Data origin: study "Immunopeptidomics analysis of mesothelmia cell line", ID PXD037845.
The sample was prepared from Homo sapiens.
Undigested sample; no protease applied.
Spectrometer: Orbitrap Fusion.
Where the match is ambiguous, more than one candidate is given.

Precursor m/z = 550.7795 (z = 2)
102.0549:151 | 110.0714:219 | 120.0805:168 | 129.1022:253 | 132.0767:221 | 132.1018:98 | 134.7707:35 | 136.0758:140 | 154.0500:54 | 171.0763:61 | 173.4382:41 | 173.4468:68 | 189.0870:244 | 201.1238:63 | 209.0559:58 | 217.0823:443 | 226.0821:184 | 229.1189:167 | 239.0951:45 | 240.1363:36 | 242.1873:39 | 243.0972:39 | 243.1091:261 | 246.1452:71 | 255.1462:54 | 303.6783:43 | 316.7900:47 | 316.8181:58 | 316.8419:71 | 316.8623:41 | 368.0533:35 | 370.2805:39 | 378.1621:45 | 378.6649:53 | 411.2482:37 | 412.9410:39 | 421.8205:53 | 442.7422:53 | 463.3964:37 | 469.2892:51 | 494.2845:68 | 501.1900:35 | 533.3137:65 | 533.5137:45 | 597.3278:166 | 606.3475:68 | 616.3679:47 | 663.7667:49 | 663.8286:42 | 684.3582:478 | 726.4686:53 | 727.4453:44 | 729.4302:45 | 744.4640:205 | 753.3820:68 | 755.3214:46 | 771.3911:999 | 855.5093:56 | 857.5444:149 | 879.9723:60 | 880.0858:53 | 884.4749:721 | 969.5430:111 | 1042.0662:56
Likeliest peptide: SELSSWRHV - confident
Modifications: none | Formula: C48H73N15O15 | Theoretical neutral mass: 1099.5411 Da | Precursor error: +3.1 ppm | Explained intensity: 48% | Bond coverage: 6 of 8 | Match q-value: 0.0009 | Source protein: SUN domain-containing protein 1 (SUN1, O94901) | Location: 487-495 | Neutral mass: 1099.544 Da | Residues whose order the peaks leave open: S1-E2, H8-V9
Annotated peaks: 102.0549 [immonium E], 110.0714 [immonium H], 189.0870 [a2], 201.1238 [int(LS)], 217.0823 [b2], 255.1462 [y2], 411.2482 [y3], 442.7422 [y7++], 597.3278 [y4], 684.3582 [y5], 753.3820 [y6-H2O], 771.3911 [y6], 884.4749 [y7]